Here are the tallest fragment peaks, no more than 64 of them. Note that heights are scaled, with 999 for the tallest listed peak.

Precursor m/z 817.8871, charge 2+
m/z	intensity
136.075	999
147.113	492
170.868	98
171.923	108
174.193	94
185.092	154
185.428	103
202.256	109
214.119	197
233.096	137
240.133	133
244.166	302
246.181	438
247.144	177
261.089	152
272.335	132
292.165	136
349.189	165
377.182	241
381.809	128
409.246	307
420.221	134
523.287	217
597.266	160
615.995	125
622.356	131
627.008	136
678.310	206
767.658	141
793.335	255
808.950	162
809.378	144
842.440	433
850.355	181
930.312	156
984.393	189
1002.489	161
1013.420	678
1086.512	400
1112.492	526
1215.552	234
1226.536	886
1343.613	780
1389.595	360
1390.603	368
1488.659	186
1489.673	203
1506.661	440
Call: KYGAEEDGYVNYVK (0.99)
Precursor mass error: -1.7 ppm
Bond coverage: 13 of 13
Protein match: Glutamate dehydrogenase (Fjoh_0708, A5FM33)
Location: 414-427
Protein's organism: Flavobacterium johnsoniae
Neutral mass: 1633.760 Da
Identified fragments:
imm Y: 136.08
b11: 1226.54
y12: 1343.61
b9: 1013.42
b10: 1112.49
y1: 147.11
y13: 1506.66
y2: 246.18
y7: 842.44
y9: 1086.51
b12 M+1: 1390.60
b12: 1389.60
y3: 409.25
b7: 793.34
internal YVN: 377.18
y10: 1215.55
y4: 523.29
b6: 678.31
b13 M+1: 1489.67
internal VN: 214.12
b13: 1488.66
b8: 850.36
b3: 349.19
prec-NH3^2: 809.38
b2: 292.17
b4: 420.22
y5: 622.36

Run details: Source organism: Flavobacterium johnsoniae UW101. Recorded for this sample: strain: UW101; extract: SDS-PAGE gel bands, trypsin digest. Digestion protease: trypsin. The instrument used was Orbitrap Fusion Lumos.